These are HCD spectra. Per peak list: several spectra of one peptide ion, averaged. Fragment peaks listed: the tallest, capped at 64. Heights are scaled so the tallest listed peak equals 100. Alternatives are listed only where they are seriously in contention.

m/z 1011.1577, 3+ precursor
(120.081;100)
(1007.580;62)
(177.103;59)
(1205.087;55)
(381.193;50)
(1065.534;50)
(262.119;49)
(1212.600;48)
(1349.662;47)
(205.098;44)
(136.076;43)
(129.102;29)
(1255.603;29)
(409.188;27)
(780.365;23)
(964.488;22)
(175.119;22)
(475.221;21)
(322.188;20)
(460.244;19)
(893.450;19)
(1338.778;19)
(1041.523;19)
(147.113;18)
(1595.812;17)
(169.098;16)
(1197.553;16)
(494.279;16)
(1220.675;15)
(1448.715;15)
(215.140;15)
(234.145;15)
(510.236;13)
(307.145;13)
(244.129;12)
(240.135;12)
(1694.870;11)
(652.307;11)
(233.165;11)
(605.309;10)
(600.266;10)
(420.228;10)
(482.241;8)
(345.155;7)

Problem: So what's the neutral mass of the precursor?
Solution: 3030.451 Da, found by subtracting 1.00728 from the m/z and multiplying the difference by 3.

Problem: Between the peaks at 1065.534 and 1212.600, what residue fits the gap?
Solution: Gap of 147.066 observed, consistent with residue mass 147.068 for phenylalanine (F).

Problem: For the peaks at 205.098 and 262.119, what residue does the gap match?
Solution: The gap equals 57.021 and corresponds to glycine (G), which has a residue mass of 57.021.

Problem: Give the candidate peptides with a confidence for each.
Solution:
* GFGFITPDDGSKDVFVHFTAIQSNEFR (prob. 99%)

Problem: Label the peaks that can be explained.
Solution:
ion	m/z
y1	175.119
y2	322.188
y5	652.307
y6	780.365
y7	893.450
y8	964.488
y9	1065.534
y10	1212.600
y11	1349.662
y13	1595.812
y14	1694.870
y18++	1041.523
y21++	1205.087
y22++	1255.603
b2	205.098
b3	262.119
b4	409.188
b6-H2O	605.309
a2	177.103
a4	381.193
internal IT	215.140
internal KD	244.129
internal PDDGSK	600.266
immonium F	120.081